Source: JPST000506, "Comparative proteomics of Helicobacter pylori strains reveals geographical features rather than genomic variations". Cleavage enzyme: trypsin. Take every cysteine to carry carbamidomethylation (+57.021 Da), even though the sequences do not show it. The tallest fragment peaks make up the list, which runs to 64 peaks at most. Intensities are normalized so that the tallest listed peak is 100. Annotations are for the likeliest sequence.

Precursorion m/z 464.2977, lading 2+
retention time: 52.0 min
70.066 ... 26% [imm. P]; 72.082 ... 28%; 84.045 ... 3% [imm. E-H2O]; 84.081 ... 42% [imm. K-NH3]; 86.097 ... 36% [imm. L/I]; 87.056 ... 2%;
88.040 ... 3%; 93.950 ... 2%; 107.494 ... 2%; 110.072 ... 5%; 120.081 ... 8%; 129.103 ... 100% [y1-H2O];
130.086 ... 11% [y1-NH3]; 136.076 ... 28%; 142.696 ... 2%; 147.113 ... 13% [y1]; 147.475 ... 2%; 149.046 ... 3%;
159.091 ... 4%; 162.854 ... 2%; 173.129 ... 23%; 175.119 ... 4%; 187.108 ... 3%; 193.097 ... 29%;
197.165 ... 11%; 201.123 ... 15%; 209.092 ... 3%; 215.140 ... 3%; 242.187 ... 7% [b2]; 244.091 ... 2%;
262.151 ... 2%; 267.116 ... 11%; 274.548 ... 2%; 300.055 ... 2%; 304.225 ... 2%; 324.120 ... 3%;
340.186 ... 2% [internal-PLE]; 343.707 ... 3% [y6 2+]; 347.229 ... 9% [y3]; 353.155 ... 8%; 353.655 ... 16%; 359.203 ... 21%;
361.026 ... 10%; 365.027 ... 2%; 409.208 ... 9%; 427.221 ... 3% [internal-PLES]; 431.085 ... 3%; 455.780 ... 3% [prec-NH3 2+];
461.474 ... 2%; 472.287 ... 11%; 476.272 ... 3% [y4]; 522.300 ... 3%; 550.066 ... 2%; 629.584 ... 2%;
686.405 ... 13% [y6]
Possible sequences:
1. KLPLESLK, probability 95%
Mods: none
Formula: C43H78N10O12
Mass error: +0.8 ppm
Share of listed intensity explained: 48%
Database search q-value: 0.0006
Measured neutral mass: 926.581 Da
Residues the ladder does not order: K1-L2, P3-L4, S6-L7